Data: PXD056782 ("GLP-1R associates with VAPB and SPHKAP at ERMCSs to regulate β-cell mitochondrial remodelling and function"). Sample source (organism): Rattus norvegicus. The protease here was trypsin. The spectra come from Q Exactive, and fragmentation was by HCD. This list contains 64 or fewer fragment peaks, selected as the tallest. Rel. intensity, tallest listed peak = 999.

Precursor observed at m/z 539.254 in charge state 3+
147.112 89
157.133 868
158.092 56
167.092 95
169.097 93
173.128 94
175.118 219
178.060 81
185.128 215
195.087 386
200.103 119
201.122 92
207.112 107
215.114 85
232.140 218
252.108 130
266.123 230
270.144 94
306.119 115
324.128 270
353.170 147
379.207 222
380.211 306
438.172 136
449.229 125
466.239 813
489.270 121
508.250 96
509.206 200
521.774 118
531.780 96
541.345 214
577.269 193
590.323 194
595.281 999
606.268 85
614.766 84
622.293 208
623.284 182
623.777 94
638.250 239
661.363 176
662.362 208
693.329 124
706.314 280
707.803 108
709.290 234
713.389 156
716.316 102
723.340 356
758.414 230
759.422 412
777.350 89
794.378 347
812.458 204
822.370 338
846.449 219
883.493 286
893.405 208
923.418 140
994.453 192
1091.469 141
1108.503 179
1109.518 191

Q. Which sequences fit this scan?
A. AIDAHNAEAQESFGR (prob. 99%)

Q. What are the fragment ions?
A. 595.281 y(5); 157.133 a(2); 466.239 y(4); 723.340 y(6); 794.378 y(7); 822.370 b(8); 706.314 y(6)-NH3; 324.128 int DAH; 379.207 y(3); 175.118 y(1); 232.140 y(2); 185.128 b(2); 893.405 b(9); 622.293 b(6); 577.269 y(5)-H2O; 994.453 y(9); 623.284 y(11)++; 1108.503 y(10); 353.170 y(6)-H2O++; 1091.469 y(10)-NH3; 923.418 y(8); 438.172 int DAHN; 252.108 int HN; 693.329 b(7); 200.103 int AQ; 707.803 y(13)-NH3++; 716.316 y(13)++; 508.250 b(5); 777.350 y(7)-NH3; 215.114 y(2)-NH3; 614.766 y(11)-NH3++; 158.092 y(1)-NH3

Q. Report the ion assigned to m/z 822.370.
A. That peak, m/z 822.370, is b(8): the first 8 residues (AIDAHNAE), charge 1+.

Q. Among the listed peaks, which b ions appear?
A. b2, b5, b6, b7, b8 and b9.